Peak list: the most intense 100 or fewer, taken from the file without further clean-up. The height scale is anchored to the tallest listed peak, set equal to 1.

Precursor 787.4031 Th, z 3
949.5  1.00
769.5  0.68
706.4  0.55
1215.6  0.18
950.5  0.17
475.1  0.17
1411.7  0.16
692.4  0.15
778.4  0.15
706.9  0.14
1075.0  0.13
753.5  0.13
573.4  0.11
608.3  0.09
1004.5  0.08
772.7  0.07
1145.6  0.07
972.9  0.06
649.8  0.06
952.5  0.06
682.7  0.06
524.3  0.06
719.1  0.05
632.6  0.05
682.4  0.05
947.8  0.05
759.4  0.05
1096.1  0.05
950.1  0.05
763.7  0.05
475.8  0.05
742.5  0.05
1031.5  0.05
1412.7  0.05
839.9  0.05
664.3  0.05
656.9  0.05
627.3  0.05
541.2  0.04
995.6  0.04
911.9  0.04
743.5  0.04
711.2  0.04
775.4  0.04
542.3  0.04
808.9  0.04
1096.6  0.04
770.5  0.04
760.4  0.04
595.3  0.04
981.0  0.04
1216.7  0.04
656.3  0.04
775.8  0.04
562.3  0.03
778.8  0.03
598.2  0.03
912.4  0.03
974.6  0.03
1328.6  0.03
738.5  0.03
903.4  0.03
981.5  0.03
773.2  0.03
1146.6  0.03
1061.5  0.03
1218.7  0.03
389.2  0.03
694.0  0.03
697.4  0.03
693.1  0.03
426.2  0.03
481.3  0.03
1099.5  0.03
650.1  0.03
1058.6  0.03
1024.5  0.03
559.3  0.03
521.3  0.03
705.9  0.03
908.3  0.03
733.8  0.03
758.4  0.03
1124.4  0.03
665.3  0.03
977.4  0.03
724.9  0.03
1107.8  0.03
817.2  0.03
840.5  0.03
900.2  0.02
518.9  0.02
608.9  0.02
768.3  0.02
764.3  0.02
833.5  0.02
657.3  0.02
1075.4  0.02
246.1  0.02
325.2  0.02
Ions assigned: 524.3 -> y4, 595.3 -> y5 +A, 682.4 -> y6 +S, 753.5 -> y7 +A, 949.5 -> y9 +PV, 475.1 -> y9^2, 1145.6 -> y11 +PV, 573.4 -> y11^2, 769.5 -> y15^2, 981.5 -> y18^2 +YLF, 562.3 -> b5, 1215.6 -> b11, 608.3 -> b11^2, 1411.7 -> b13 +PV, 706.4 -> b13^2, 839.9 -> b16^2 +PVA, 664.3 -> y6-H2O, 1031.5 -> y10-NH3, 692.4 -> y14-H2O^2 or y19^3, 665.3 -> y6-H2O M+1, 1146.6 -> y11 M+1, 1216.7 -> b11 M+1, 1412.7 -> b13 M+1
Proposed sequence: IGDLYLFHAGQPVPVASAYDAR
Confidence: firm
Mods: none; Molecular formula: C109H162N28O31; Calculated mass: 2359.1961 Da; Error: -3.6 ppm; Explained intensity: 54%; Protein: EGF-like domain-containing protein (AB1Y20_000135, A0AB34K4H1)

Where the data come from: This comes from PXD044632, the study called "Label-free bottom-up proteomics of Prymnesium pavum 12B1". Source organism: Prymnesium parvum. Sample conditions: strain: 12B1; material: lyophilized cell pellet; extract: tryptic peptides (urea/SDS lysate). enzyme=trypsin. Run on Orbitrap Fusion, fragmented with CID. Fragment tolerance: 0.5 m/z.